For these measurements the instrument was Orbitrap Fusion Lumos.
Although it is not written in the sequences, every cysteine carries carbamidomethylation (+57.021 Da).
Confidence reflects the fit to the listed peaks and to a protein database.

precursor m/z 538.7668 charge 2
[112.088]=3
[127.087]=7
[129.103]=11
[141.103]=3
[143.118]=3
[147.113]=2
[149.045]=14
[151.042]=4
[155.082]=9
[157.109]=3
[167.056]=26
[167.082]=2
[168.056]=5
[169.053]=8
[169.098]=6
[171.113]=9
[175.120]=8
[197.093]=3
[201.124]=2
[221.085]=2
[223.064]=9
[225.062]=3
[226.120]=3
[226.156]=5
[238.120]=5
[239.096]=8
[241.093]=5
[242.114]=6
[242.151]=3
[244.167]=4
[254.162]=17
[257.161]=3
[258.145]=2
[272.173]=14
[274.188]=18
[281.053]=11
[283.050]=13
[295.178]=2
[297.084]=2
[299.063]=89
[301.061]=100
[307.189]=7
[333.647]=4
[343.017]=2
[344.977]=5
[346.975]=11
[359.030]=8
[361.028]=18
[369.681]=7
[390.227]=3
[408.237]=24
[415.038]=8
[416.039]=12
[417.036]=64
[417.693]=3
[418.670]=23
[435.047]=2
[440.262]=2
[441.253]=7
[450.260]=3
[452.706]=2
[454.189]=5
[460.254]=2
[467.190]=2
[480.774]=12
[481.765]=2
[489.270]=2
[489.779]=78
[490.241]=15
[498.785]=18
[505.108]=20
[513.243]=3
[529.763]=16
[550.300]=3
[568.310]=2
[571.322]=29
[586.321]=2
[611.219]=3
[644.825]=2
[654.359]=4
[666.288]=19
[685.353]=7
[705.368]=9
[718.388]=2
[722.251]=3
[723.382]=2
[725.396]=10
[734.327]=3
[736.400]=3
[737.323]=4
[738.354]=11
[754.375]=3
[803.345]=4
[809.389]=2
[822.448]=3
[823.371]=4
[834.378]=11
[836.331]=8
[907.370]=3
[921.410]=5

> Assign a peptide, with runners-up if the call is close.
RPAT(+79.97)PAEVR (confidence 95%)

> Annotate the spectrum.
489.779 is precursor-98^2+; 571.322 is y5; 408.237 is b4-98; 274.188 is y2; 254.162 is b2; 529.763 is precursor-18^2+; 725.396 is y7-98; 705.368 is b7-98; 175.120 is y1; 307.189 is b3-18; 823.371 is y7; 803.345 is b7; 654.359 is y6-98; 157.109 is y1-18; 257.161 is y2-17; 822.448 is y8-98; 112.088 is imm. R-17; 734.327 is y6-18